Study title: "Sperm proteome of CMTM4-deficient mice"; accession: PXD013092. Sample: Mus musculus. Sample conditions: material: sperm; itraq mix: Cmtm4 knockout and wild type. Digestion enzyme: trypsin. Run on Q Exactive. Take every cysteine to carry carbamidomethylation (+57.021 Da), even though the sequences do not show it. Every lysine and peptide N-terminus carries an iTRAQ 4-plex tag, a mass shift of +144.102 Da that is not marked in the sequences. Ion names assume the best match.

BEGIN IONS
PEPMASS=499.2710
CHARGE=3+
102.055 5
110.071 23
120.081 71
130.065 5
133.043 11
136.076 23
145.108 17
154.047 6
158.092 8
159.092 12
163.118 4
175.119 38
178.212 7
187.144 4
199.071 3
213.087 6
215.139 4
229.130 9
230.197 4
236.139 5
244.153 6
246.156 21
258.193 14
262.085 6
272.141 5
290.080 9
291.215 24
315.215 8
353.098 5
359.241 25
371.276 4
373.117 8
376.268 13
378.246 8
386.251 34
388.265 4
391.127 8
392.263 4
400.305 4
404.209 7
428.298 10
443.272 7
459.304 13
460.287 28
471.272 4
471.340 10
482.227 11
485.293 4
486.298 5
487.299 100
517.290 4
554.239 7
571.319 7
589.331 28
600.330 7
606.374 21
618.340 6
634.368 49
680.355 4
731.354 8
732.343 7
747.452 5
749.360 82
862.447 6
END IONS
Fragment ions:
ion	m/z
y1	175.119
y4	460.287
y5	589.331
y6	749.360
y7	862.447
b1	246.156
b2	359.241
b3	487.299
b4	634.368
b5	747.452
y1-NH3	158.092
y2-NH3	229.130
y5-H2O	571.319
y6-H2O	731.354
a3	459.304
a4	606.374
int. TL-CO	187.144
int. TL	215.139
int. CE-CO	262.085
int. CE	290.080
int. CET-H2O	373.117
int. CET	391.127
imm. E	102.055
imm. F	120.081
imm. C(cam)	133.043
whole tag	145.108
First choice: TLQFICETLAR
Assignment confidence: 99%
Modifications: only the fixed ones; Molecular formula: C63[13C]3H110N17[15N]O19S; Mass error: -5.0 ppm; Intensity explained: 65%; Bonds covered: 8 of 10; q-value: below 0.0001; Species: Mus musculus; Observed mass: 1494.791 Da